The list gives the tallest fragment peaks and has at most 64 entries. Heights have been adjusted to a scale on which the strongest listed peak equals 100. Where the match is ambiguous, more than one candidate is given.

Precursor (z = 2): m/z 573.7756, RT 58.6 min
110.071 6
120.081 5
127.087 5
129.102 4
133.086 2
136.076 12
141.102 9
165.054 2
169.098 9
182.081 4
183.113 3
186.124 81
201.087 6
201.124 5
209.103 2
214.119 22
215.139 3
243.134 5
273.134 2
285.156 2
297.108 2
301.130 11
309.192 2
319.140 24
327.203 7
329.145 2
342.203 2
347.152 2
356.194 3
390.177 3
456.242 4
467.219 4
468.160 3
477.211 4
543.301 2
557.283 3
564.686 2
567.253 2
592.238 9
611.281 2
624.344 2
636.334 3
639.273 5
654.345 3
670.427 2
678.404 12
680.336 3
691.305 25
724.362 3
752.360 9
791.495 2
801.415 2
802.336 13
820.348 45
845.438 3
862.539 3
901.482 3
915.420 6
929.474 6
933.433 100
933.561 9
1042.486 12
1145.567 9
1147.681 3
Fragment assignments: 182.08: y1 +Y, 319.14: y2 +H, 390.18: y3 +A, 477.21: y4 +S, 592.24: y5 +D, 691.31: y6 +V, 820.35: y7 +E, 933.43: y8 +I, 467.22: y8^2, 214.12: b2 +NV, 327.20: b3 +I, 456.24: b4 +E, 301.13: y2-18, 802.34: y7-18, 915.42: y8-18, 309.19: b3-18, 186.12: a2, 209.10: int AH, 215.14: int IE-28, 243.13: int IE, 342.20: int VIE, 110.07: Imm-H, 136.08: Imm-Y
Putative IDs: {"NVIEVDSAHY": 0.99}
Modified residues: none
Molecular formula: C50H75N13O18
Monoisotopic mass: 1145.5353 Da
Explained intensity: 70%
Protein match: E3 ubiquitin-protein ligase DTX3L (DTX3L, Q8TDB6)
Location: 376-385
Taxon: Homo sapiens
Residues whose order the peaks leave open: N1-V2

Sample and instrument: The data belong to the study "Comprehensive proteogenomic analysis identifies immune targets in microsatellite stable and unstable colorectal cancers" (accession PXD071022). This one is from Homo sapiens. The sample: material: primary tumor tissue (colon); clinical group: colorectal adenocarcinoma; extract: HLA class I peptides (W6/32 immunoprecipitation). The experiment did not involve protease digestion of the sample. Analysis was carried out on Orbitrap Ascend.